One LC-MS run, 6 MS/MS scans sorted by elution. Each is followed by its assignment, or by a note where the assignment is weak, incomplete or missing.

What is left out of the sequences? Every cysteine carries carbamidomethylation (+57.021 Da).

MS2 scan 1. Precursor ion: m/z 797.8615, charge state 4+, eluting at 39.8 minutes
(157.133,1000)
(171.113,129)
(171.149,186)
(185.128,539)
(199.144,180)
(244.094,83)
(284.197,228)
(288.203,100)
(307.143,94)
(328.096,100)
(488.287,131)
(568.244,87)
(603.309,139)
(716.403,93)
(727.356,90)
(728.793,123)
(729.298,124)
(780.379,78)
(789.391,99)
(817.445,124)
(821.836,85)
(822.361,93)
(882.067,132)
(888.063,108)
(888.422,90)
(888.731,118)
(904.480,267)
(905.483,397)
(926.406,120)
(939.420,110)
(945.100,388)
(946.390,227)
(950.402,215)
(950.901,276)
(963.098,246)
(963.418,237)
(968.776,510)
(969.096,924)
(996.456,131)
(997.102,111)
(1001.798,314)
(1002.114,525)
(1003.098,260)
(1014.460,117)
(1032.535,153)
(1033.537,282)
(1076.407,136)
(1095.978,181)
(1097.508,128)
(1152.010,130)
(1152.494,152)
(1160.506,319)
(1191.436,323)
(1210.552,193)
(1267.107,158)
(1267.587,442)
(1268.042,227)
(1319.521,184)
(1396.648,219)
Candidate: AIVAGDQ[Deamidated]NVEYKGTVWHKDCFTCSNCK
Probability correct: 45%
Alternatives: AIVAGDQN[Deamidated]VEYKGTVWHKDCFTCSNCK (prob. 40%); AIVAGDQNVEYKGTVWHKDCFTCSNCK with an M+1 precursor (prob. 10%)
Source protein: Four and a half LIM domains protein 1 (Fhl1, P97447) | Precursor neutral mass: 3187.417 Da
Fragment annotation under the best match:
mz,ion
157.13,a2
171.11,internal-VA
185.13,b2
244.09,internal-Q[Deamidated]N
284.20,b3
307.14,y2
728.79,y11²⁺
729.30,y11²⁺ M+1
821.84,y12²⁺
888.06,y21³⁺
926.41,y22³⁺
950.40,y15²⁺
950.90,y15²⁺ M+1
969.10,y24³⁺
1002.11,y25³⁺
1014.46,y16²⁺
1076.41,y8
1095.98,y17²⁺
1152.01,y18-NH3²⁺
1160.51,y18²⁺
1191.44,y9
1210.55,b21²⁺
1319.52,y10

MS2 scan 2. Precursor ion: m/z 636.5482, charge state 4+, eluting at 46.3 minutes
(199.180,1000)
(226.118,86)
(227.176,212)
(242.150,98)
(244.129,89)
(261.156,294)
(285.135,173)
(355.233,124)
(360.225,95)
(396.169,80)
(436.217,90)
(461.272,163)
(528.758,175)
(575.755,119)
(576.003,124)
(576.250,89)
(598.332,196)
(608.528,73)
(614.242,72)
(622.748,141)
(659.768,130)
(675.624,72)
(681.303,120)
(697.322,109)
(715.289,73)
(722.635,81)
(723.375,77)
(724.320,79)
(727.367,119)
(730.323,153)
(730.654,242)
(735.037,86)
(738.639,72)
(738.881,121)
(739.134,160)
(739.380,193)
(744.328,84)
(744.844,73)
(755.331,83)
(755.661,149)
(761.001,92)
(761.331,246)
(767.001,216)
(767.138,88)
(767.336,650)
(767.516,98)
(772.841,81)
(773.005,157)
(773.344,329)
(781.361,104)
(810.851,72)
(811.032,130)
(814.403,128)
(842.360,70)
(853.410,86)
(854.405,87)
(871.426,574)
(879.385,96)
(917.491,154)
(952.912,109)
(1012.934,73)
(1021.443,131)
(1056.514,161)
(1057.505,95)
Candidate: LIQFHFHW[Dioxidation]GSSDGQGSEHTVNK
Probability correct: 80%
Precursor neutral mass: 2542.164 Da
Fragment annotation:
mz,ion
199.18,a2
227.18,b2
242.15,internal-IQ
244.13,y2-NH3
261.16,y2
285.14,internal-FH
355.23,b3
360.23,y3
436.22,y8²⁺
461.27,y4
528.76,y10²⁺
598.33,y5
681.30,y18³⁺
727.37,y6
730.32,y19³⁺
730.65,y19³⁺ M+1
744.33,b12²⁺
772.84,b13²⁺
773.01,y20³⁺
773.34,y20³⁺ M+1
810.85,y15²⁺
814.40,y7
853.41,y8-H2O
854.41,y8-NH3
871.43,y8
879.39,y16²⁺
952.91,y17²⁺
1012.93,y18-NH3²⁺
1021.44,y18²⁺
1056.51,y10

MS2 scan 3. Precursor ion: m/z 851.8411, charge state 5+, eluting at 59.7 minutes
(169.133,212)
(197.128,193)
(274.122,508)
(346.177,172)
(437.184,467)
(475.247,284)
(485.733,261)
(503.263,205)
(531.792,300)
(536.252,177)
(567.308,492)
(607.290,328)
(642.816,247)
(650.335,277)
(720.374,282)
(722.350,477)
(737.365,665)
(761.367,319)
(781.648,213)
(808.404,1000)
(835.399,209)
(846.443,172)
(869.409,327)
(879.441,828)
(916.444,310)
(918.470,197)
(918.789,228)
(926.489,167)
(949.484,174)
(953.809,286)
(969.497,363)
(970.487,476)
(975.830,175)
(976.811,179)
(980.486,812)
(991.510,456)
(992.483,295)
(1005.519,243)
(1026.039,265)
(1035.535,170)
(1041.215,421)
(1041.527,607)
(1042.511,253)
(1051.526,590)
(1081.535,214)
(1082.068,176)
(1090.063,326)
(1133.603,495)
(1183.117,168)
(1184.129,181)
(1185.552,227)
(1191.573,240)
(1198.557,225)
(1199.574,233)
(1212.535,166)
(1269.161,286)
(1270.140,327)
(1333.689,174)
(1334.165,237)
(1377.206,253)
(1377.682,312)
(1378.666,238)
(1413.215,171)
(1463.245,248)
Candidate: KPPVFDQHLAPVTASEGDSVQLSCHVQGSEPIRIQWLK with an M+1 precursor
Probability correct: 90%
Elemental formula: C189H297N53O57S | Intensity explained: 33% | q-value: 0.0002 | Source protein: Titin (Ttn, A2ASS6) | Precursor neutral mass: 4254.169 Da (M+1 peak)
Fragment annotation:
mz,ion
475.25,b8²⁺
531.79,b9²⁺
567.31,b10²⁺
846.44,y22³⁺
879.44,b17-NH3²⁺
918.47,y24³⁺
949.48,b8
969.50,y16²⁺
975.83,y26³⁺
976.81,b27³⁺
980.49,b19-NH3²⁺
1026.04,y17²⁺
1041.22,y28³⁺
1090.06,y18²⁺
1133.60,b10
1183.12,y20²⁺
1269.16,y22²⁺
1333.69,y23²⁺
1377.21,y24²⁺
1463.25,y26²⁺

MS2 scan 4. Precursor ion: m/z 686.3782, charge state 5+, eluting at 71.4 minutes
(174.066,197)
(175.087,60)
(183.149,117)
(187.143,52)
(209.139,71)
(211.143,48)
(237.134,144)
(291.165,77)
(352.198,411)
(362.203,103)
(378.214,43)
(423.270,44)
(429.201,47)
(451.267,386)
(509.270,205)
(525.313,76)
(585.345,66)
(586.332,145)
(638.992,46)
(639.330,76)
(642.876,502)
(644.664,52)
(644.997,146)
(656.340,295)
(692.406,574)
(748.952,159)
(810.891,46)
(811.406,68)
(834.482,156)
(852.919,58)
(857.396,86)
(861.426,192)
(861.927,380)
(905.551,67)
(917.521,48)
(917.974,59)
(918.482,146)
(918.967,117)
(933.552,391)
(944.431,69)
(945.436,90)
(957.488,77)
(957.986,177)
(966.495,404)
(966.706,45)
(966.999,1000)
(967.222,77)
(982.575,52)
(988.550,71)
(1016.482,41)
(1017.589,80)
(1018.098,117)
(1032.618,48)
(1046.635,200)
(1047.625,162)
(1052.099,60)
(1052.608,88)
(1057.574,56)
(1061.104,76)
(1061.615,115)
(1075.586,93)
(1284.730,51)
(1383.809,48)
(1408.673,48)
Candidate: no peptide assigned
Precursor neutral mass: 3426.855 Da

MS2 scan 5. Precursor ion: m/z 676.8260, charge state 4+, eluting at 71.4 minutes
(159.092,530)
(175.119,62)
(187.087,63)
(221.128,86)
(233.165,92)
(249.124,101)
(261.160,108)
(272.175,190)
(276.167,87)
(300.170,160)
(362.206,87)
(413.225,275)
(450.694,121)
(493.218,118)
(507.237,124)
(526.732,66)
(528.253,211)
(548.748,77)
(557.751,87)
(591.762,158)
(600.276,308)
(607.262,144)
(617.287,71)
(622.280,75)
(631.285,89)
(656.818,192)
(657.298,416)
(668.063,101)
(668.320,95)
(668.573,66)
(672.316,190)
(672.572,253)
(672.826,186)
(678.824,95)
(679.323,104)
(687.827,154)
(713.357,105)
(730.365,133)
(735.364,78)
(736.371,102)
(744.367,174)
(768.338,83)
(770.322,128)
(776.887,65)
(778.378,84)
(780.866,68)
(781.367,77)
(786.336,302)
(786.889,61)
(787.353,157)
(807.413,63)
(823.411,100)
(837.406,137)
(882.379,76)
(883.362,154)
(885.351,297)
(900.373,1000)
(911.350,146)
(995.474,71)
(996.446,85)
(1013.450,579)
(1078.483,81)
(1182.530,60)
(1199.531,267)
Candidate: LNFLESK[GG]FSLHEMLNEM[Oxidation]SEFK with an M+1 precursor
Probability correct: 40%
Precursor neutral mass: 2703.275 Da (M+1 peak)
Fragment annotation:
mz,ion
450.69,y7²⁺
507.24,y8²⁺
657.30,y5
672.32,p-NH3⁴⁺
672.57,p-NH3⁴⁺ M+1
672.83,p-NH3⁴⁺ M+2
768.34,y6-H2O
786.34,y6
837.41,b13-NH3²⁺
882.38,y7-H2O
883.36,y7-NH3
900.37,y7
996.45,y8-NH3
1013.45,y8

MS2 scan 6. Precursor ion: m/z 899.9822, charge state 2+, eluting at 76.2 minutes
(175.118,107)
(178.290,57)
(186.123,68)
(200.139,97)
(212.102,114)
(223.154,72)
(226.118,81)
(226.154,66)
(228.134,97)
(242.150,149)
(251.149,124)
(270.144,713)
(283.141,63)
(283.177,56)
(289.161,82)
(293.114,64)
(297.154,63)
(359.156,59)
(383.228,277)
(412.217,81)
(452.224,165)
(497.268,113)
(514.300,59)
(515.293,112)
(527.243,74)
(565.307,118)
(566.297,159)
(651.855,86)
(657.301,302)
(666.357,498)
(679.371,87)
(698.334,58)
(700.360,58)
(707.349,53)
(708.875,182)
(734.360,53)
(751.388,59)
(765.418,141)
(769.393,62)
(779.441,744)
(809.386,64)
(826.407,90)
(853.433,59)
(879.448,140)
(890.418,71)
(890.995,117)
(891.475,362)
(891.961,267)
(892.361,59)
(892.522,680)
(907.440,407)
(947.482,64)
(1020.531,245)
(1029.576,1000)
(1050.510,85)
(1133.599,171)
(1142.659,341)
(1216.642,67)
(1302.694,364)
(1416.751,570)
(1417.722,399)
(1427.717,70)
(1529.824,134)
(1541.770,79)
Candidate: [Formyl]-QLLNCLHIITLYNR
Probability correct: 90%
Elemental formula: C80H131N23O22S | Intensity explained: 76% | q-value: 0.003 | Precursor neutral mass: 1797.950 Da
Fragment annotation:
mz,ion
175.12,y1
200.14,internal-LN-CO
223.15,internal-LH-CO
228.13,internal-LN
242.15,a2
251.15,internal-LH
270.14,b2
289.16,y2
383.23,b3
452.22,y3
497.27,b4
515.29,y8²⁺
565.31,y4
651.86,y10²⁺
657.30,b5
666.36,y5
700.36,y11-NH3²⁺
708.88,y11²⁺
765.42,y12²⁺
779.44,y6
879.45,a7
890.42,b7-NH3
891.48,p-NH3²⁺
892.52,y7
907.44,b7
1020.53,b8
1029.58,y8
1133.60,b9
1142.66,y9
1216.64,b10-H2O
1302.69,y10
1416.75,y11
1529.82,y12

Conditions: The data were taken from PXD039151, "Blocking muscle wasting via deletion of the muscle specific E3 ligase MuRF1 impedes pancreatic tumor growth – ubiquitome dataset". The analysed material came from Mus musculus. Conditions of this sample: material: tibialis anterior muscle (pooled); extract: diGly (K-ε-GG) ubiquitin remnant peptide enrichment. Protease used: trypsin. Instrument = Orbitrap Fusion Lumos; fragmentation = HCD.